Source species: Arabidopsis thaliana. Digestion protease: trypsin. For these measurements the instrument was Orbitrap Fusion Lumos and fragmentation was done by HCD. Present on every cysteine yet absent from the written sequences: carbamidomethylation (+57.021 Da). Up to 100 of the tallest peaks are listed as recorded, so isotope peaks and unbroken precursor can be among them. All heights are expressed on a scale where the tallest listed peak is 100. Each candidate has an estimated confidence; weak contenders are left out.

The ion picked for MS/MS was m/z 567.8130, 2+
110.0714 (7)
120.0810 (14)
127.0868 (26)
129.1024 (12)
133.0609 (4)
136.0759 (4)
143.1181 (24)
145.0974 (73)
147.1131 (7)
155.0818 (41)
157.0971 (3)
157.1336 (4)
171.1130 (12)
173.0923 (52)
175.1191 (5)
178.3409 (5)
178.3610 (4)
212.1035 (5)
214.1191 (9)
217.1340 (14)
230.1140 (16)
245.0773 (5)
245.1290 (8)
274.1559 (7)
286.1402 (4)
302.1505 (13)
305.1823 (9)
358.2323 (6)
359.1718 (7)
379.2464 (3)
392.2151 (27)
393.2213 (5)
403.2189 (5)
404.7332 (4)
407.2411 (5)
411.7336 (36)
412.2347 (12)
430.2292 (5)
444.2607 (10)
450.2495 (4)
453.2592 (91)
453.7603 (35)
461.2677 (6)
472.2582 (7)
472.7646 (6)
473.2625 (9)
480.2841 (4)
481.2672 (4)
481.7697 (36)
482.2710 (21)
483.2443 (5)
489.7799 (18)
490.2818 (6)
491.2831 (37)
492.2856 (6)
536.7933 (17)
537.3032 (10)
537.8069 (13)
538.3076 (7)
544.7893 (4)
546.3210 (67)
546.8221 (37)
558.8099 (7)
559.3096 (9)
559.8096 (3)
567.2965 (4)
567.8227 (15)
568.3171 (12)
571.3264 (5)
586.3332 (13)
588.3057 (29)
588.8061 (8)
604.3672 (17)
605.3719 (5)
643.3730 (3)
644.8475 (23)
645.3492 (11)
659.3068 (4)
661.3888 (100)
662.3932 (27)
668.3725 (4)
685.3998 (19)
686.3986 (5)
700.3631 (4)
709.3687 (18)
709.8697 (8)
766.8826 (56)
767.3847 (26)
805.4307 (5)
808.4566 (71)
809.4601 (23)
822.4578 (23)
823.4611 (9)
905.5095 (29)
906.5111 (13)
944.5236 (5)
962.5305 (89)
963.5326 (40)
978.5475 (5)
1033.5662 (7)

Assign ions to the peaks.
661.3888 -> y7, 453.2592 -> y9 2+, 962.5305 -> y10, 145.0974 -> a2, 808.4566 -> y8, 173.0923 -> b2, 155.0818 -> b2-H2O, 963.5326 -> y10 isotope, 491.2831 -> y5, 481.7697 -> y10 2+, 453.7603 -> y9 2+ isotope, 905.5095 -> y9, 662.3932 -> y7 isotope, 392.2151 -> y4, 143.1181 -> GI-CO internal, 809.4601 -> y8 isotope, 482.2710 -> y10 2+ isotope, 604.3672 -> y6, 230.1140 -> b3, 217.1340 -> PF-CO internal, 120.0810 -> immonium F, 906.5111 -> y9 isotope, 302.1505 -> GPF internal, 129.1024 -> y1-H2O, 171.1130 -> GI internal, 559.3096 -> p-H2O 2+ isotope, 305.1823 -> y3, 245.1290 -> PF internal, 558.8099 -> p-H2O 2+, 1033.5662 -> y11, 147.1131 -> y1, 359.1718 -> GPFG internal, 492.2856 -> y5 isotope, 944.5236 -> y10-H2O, 393.2213 -> y4 isotope, 212.1035 -> b3-H2O, 605.3719 -> y6 isotope, 404.7332 -> y8 2+, 559.8096 -> p-H2O 2+ 2nd isotope, 643.3730 -> y7-H2O

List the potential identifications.
TAGPFGIVSGTK
Assignment confidence: near certain
Not ruled out: none in contention

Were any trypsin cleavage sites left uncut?
Missed cleavages: none.